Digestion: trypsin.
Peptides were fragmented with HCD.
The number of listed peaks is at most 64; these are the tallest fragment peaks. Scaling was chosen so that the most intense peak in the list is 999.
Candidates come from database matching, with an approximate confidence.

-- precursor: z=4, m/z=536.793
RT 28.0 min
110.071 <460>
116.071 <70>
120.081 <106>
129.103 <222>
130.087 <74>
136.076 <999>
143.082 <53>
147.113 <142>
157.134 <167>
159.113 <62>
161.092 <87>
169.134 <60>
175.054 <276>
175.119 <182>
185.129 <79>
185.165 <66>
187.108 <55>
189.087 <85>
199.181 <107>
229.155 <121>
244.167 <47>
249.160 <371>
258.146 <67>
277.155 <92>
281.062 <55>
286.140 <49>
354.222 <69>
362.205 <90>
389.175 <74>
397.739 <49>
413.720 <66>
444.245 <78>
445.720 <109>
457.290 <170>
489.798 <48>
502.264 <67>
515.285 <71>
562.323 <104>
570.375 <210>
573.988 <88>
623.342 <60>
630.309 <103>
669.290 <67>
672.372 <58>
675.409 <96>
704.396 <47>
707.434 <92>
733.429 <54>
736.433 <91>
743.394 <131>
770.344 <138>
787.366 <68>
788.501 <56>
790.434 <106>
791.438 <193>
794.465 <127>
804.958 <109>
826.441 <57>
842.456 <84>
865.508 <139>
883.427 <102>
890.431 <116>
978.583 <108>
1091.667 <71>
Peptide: YLMQHGSHVILASHLGRPK (firm)
Modified residues: none
Monoisotopic mass: 2143.1473 Da
Backbone bonds with an ion: 12 of 18
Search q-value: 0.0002
Measured neutral mass: 2143.143 Da
Order not fixed by the main ion series: Y1-L2, M3-Q4, G6-V9, G16-R17
Fragment assignments: immonium H at 110.071 | y1-18 at 129.103 | y1-17 at 130.087 | immonium Y at 136.076 | y1 at 147.113 | y2 at 244.167 | a2 at 249.160 | b2 at 277.155 | y6^2+ at 354.222 | y7^2+ at 397.739 | y4 at 457.290 | y9^2+ at 489.798 | y5 at 570.375 | y17^3+ at 623.342 | y6 at 707.434 | y14^2+ at 736.433 | y7 at 794.465 | y15^2+ at 804.958 | y8 at 865.508 | y9 at 978.583 | y10 at 1091.667
Probable co-eluting peptide: ALM(ox)LDAPAEK/2 at m/z 537.78, with b2 at 185.129 | y4 at 444.245 | y5 at 515.285 | y6 at 630.309 | y7 at 743.394 | y8 at 890.431